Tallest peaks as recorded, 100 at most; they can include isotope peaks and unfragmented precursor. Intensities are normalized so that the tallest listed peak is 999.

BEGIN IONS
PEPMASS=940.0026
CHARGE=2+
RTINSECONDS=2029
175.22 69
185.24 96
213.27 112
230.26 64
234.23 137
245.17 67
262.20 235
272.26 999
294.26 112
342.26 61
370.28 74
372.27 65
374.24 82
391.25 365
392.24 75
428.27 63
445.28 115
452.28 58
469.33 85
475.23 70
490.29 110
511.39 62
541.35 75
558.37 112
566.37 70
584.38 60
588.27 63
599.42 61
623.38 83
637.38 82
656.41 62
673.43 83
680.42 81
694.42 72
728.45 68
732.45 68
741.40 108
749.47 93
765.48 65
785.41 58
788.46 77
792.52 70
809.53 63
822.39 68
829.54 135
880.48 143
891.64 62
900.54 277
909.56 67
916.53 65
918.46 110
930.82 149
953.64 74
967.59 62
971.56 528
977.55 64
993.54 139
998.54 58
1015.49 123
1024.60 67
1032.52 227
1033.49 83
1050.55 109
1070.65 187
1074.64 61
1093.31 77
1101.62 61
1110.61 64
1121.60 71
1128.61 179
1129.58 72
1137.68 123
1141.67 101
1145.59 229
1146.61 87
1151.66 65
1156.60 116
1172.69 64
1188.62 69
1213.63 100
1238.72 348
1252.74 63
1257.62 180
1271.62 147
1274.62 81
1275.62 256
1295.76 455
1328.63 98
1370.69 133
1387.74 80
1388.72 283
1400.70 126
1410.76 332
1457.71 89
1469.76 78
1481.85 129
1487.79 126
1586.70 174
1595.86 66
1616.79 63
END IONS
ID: VLANADGPAVAATEVIDPR
How sure: 99%
Modifications: none
Share of listed intensity explained: 43%
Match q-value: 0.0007
Order not shown by the fragments: V1-L2, V15-D17
Ion assignments: y2 = 272.26, y9 = 971.56, y13 = 1295.76, y12 = 1238.72, y14 = 1410.76, y8 = 900.54, b12-H2O = 1032.52, y10 = 1070.65, y7 = 829.54, y15 = 1481.85, b2 = 213.27, b12 = 1050.55, y15++ = 741.40, y11 = 1141.67, a2 = 185.24, b5 = 469.33, b7-H2O = 623.38, b12-H2O isotope = 1033.49, y9-H2O = 953.64, b9-NH3 = 792.52, b6-H2O = 566.37, y1 = 175.22, y6 = 728.45, y15-H2O++ = 732.45, y16 = 1595.86, b13 = 1151.66, a14 = 1252.74, b9 = 809.53, b10-NH3 = 891.64, y5 = 599.42, b6 = 584.38, b5-NH3 = 452.28

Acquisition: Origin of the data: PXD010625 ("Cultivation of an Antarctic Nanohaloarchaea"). Conditions of this sample: run type: fraction series; organism: Candidatus Nanohaloarchaeum antarcticus with Halorubrum lacusprofundi (enrichment co-culture); material: cells (whole cell protein extract); extract: SDS-PAGE gel slice, in-gel trypsin digest; fraction: gel slice below 52 kDa. The proteins were cleaved with trypsin. Instrument = Orbitrap Fusion Lumos. Fragments were measured at unit resolution, so match them within 0.5 m/z.